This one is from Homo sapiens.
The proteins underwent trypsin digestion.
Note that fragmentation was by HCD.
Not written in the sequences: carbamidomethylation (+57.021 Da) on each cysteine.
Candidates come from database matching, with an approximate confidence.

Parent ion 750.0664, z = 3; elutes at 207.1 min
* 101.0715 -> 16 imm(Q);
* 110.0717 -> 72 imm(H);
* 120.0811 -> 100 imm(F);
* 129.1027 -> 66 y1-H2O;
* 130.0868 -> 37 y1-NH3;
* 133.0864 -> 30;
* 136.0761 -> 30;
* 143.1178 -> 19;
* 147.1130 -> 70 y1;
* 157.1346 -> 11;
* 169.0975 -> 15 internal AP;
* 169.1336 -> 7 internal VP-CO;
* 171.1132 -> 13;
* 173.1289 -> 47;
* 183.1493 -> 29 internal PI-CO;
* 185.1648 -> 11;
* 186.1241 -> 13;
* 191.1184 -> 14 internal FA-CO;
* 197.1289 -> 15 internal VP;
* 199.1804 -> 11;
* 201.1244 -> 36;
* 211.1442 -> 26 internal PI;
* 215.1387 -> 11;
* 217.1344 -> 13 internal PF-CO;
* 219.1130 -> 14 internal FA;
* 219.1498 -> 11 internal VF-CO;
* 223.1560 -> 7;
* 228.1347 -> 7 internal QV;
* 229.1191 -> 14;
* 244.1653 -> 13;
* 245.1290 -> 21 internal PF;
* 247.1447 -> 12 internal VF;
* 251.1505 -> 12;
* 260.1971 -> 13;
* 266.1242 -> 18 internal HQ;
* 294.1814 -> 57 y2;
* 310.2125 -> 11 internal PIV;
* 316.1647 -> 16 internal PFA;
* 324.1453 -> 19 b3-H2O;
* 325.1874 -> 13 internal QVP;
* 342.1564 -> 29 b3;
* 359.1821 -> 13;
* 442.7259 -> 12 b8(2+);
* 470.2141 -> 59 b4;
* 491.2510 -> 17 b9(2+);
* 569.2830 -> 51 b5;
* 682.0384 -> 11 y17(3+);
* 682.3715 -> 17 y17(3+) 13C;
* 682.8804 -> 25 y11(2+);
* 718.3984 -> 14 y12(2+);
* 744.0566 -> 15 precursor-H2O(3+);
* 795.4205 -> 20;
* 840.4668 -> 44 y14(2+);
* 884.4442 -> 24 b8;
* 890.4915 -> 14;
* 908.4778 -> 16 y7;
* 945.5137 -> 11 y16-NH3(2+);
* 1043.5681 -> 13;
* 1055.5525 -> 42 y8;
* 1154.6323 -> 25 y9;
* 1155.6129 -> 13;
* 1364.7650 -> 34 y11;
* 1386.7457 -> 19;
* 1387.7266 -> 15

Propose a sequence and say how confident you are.
GFHQVPFAPIVFIERTDFK [0.99]